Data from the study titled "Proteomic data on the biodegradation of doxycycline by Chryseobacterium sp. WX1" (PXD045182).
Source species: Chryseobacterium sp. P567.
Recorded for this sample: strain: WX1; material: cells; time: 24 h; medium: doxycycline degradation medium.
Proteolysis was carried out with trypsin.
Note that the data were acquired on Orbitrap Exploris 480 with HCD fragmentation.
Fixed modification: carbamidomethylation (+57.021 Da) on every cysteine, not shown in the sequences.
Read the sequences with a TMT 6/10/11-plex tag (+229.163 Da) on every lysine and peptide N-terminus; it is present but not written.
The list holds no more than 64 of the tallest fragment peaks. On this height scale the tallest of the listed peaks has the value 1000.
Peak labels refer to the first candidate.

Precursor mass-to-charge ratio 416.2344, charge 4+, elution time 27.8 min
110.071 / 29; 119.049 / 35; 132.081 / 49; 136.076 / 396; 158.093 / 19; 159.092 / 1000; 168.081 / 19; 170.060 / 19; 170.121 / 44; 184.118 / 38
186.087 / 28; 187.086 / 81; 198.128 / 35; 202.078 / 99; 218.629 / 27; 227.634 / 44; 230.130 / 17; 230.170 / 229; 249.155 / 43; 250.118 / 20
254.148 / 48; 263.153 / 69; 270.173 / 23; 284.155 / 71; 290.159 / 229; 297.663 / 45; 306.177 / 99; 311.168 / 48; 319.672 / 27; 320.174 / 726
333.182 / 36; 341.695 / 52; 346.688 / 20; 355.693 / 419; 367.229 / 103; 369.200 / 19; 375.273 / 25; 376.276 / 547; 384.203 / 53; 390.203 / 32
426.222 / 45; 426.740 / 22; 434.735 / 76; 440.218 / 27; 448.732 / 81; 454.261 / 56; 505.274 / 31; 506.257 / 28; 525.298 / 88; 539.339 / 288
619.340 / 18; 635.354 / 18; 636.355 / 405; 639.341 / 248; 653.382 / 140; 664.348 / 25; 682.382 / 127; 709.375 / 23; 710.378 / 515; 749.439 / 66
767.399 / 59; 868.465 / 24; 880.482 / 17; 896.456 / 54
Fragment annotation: y1+ 376.276, y2+ 539.339, y2++ 270.173, y3+ 653.382, b1+ 367.229, b1++ 184.118, b2+ 454.261, b2++ 227.634, b3+ 525.298, b3++ 263.153, b4+ 639.341, b4++ 320.174, b5+ 710.378, b5++ 355.693, b6+ 896.456, b6++ 448.732, b7++ 505.274, y3-NH3+ 636.355, y4-NH3+ 749.439, b2-H2O++ 218.629, b3-H2O++ 254.148, b4-H2O++ 311.168, b5-H2O++ 346.688, b6-NH3++ 440.218, a5+ 682.382, a6+ 868.465, int AN-CO 158.093, int AN 186.087, immonium H 110.071, immonium Y 136.076, immonium W 159.092, whole tag 230.170
Leading candidate: HSANAWLNYK
ID confidence: 99%
Modifications: only the fixed ones
Formula: C71[13C]8H118N18[15N]2O19
Monoisotopic mass: 1660.9091 Da
Precursor mass error: -0.4 ppm
Explained intensity: 80%
Protein match: TonB-dependent siderophore receptor (EU348_12360, A0A411DNI3)
Observed mass: 1660.908 Da